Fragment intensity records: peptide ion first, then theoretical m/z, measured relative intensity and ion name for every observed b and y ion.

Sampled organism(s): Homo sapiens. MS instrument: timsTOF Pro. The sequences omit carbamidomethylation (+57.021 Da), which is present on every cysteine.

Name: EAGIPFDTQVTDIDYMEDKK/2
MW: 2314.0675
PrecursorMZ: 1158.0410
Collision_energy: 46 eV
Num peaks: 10
371.193 74 b4
390.235 82 y3
650.318 80 y5
730.341 44 b7
813.381 21 y6
831.388 54 b8
959.447 42 b9
1041.492 26 y8
1159.563 100 b11
1257.567 30 y10

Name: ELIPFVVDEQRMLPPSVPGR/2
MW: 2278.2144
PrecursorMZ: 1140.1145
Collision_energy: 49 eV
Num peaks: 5
243.134 43 b2
356.218 64 b3
453.271 100 b4
1237.683 6 y11
1366.726 45 y12

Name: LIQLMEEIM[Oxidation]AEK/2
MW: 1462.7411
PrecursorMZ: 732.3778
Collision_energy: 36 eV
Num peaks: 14
347.193 100 y3
355.234 39 b3
468.318 39 b4
494.228 66 y4
599.359 47 b5
607.312 85 y5
728.401 43 b6
736.355 55 y6
857.444 65 b7
865.397 50 y7
996.438 55 y8
1109.522 65 y9
1237.580 72 y10
1350.664 33 y11

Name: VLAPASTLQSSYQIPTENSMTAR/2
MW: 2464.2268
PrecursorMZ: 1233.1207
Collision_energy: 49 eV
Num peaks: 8
478.244 66 y4
679.319 73 y6
1006.462 38 y9
1055.573 60 b11
1119.546 38 y10
1218.636 31 b12
1247.605 100 y11
1459.779 66 b14